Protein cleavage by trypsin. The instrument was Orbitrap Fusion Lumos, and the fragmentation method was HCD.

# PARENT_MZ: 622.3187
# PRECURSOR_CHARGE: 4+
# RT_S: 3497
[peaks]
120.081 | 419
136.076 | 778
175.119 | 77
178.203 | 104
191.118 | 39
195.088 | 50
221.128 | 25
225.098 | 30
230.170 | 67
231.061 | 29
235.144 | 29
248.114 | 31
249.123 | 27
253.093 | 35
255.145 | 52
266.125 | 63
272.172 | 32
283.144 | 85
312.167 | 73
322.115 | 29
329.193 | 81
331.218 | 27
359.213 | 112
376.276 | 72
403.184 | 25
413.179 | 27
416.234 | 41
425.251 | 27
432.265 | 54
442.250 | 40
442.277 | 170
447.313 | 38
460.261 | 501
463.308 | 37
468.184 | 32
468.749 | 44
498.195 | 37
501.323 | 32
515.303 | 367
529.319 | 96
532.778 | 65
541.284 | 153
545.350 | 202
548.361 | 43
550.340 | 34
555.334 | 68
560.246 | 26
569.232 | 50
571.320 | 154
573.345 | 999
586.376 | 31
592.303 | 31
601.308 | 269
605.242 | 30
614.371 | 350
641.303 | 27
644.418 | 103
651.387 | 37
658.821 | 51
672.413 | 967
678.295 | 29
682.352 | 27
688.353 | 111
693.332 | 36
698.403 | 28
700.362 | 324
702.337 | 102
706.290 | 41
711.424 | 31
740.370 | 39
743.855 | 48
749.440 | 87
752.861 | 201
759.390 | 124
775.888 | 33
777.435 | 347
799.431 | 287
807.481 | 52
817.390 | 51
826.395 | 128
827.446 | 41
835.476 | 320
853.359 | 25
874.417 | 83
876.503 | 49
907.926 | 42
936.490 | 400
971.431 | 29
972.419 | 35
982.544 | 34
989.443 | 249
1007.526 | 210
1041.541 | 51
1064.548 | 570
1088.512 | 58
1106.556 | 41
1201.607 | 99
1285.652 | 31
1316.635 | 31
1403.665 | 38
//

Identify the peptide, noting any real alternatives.
1. (tmt)-ETLVYFTSDHGAHVEELGPR (99%)

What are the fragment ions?
m/z 120.08: imm. F
m/z 136.08: imm. Y
m/z 175.12: y1
m/z 195.09: int HG
m/z 221.13: int FT-CO
m/z 225.10: int DH-CO
m/z 230.17: intact tag
m/z 249.12: int FT
m/z 253.09: int DH
m/z 255.15: y2-NH3
m/z 266.13: int HGA
m/z 272.17: y2
m/z 312.17: y3-NH3
m/z 329.19: y3
m/z 331.22: a1
m/z 359.21: b1
m/z 403.18: int HGAH
m/z 425.25: y4-NH3
m/z 432.27: a2
m/z 442.25: b2-H2O
m/z 442.28: y4
m/z 460.26: b2
m/z 468.75: y8++
m/z 532.78: y10++
m/z 545.35: a3
m/z 555.33: b3-H2O
m/z 571.32: y5
m/z 573.35: b3
m/z 592.30: y11-H2O++
m/z 601.31: y11++
m/z 644.42: a4
m/z 658.82: y12++
m/z 672.41: b4
m/z 682.35: y6-H2O
m/z 693.33: y13-H2O++
m/z 700.36: y6
m/z 702.34: y13++
m/z 740.37: b11++
m/z 743.86: y14-H2O++
m/z 752.86: y14++
m/z 775.89: b12++
m/z 799.43: y7
m/z 807.48: a5
m/z 817.39: y15-H2O++
m/z 826.40: y15++
m/z 835.48: b5
m/z 907.93: y16++
m/z 936.49: y8
m/z 982.54: b6
m/z 1007.53: y9
m/z 1064.55: y10
m/z 1201.61: y11
m/z 1285.65: b9
m/z 1316.64: y12
m/z 1403.67: y13
Another precursor seems to contribute: (tmt)-GNPTVEVDLYTAK(tmt) [z=3] - y1 376.28, y2 447.31, y3 548.36, b5 698.40, y4 711.42, b6 827.45, b8 1041.54